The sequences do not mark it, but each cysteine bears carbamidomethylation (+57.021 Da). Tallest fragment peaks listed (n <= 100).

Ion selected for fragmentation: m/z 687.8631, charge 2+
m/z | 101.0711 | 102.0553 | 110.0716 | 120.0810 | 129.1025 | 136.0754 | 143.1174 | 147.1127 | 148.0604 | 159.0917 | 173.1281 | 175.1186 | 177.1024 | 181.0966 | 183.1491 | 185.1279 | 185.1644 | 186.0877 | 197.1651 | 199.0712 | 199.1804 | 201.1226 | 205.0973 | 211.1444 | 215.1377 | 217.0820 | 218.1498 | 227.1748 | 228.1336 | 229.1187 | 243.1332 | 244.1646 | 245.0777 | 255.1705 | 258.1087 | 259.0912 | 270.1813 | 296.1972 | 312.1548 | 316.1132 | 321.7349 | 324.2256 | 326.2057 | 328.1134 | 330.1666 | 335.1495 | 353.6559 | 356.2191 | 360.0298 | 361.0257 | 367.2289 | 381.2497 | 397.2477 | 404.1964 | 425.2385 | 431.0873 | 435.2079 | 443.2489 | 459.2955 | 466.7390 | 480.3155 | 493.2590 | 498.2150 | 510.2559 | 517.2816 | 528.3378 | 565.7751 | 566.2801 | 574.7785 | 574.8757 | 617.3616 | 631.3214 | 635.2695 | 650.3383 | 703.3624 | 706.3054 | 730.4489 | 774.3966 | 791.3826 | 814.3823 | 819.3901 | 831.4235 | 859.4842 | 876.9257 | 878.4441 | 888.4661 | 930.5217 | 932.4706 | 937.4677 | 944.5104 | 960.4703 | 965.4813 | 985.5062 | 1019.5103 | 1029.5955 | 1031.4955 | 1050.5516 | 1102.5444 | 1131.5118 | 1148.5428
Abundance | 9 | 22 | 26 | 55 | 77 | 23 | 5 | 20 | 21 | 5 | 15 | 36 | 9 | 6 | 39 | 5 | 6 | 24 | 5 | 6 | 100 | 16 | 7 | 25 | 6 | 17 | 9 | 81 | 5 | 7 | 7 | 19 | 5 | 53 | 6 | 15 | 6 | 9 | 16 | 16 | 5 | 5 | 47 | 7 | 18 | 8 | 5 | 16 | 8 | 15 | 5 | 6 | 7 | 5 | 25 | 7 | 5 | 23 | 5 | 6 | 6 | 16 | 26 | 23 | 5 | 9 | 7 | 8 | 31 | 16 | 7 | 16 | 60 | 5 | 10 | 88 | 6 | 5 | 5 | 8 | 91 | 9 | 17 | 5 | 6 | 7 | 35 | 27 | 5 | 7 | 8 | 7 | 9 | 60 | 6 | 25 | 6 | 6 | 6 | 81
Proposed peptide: LLESLLAHYCR
Confidence: 99%
Chemical formula: C61H99N17O17S
Calculated monoisotopic mass: 1373.7126 Da
Precursor error: -0.7 ppm
Bond coverage: 10 of 10
Protein match: GATOR2 complex protein WDR59 (WDR59, Q6PJI9)
Species: Homo sapiens
Neutral mass: 1373.712 Da
Assignments:
102.0553 imm(E)
110.0716 imm(H)
136.0754 imm(Y)
173.1281 int(SL-CO)
175.1186 y1+
185.1279 int(LA)
199.1804 a2+
201.1226 int(SL)
215.1377 int(LE-CO)
227.1748 b2+
243.1332 int(LE)
312.1548 int(LES-H2O)
330.1666 int(LES)
335.1495 y2+
353.6559 y5++
356.2191 b3+
425.2385 b4-H2O+
443.2489 b4+
466.7390 y7++
498.2150 y3+
510.2559 y8++
565.7751 y9-H2O++
566.2801 y9-H2O++ isotope
574.7785 y9++
631.3214 y10++
635.2695 y4+
706.3054 y5+
819.3901 y6+
932.4706 y7+
1019.5103 y8+
1131.5118 y9-NH3+
1148.5428 y9+
Likely co-fragmented peptide: ESEVAELTVLER, 2+, precursor 687.86. Ions: b2+ 217.0820, y5+ 617.3616, y6+ 730.4489, y7+ 859.4842, y8+ 930.5217, y9+ 1029.5955

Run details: Source species: Homo sapiens. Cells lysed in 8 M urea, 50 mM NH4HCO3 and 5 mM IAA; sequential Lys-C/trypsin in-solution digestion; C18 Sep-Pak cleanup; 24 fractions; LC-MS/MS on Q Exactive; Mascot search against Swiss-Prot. These are HCD spectra.